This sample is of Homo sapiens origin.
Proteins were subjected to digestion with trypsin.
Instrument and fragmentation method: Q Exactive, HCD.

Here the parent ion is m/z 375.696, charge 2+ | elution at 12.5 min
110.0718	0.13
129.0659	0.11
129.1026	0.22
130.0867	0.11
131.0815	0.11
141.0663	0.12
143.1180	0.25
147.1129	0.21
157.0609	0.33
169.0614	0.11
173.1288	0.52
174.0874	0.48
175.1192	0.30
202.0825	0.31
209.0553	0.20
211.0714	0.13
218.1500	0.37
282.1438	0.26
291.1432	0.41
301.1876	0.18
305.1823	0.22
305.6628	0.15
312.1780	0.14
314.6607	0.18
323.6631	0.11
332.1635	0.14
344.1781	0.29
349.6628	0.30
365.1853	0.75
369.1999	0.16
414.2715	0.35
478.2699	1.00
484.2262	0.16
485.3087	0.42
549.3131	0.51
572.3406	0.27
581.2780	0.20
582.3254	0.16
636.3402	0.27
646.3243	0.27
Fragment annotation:
147.1129	y1
218.1500	y2
365.1853	y3
478.2699	y4
636.3402	y6
202.0825	b2
129.1026	y1-H2O
130.0867	y1-NH3
301.1876	y3-CH4SO
414.2715	y4-CH4SO
485.3087	y5-CH4SO
572.3406	y6-CH4SO
174.0874	a2
332.1635	ALM[+15.9949] internal
Best match: NSALM[+15.9949]AK (almost certain)
Modifications: oxidation on M5; From protein: Pleiotropic regulator 1 (PLRG1, O43660); Residues: 174-180; Protein's organism: Homo sapiens; Observed mass: 749.377 Da; Residues the ladder does not order: none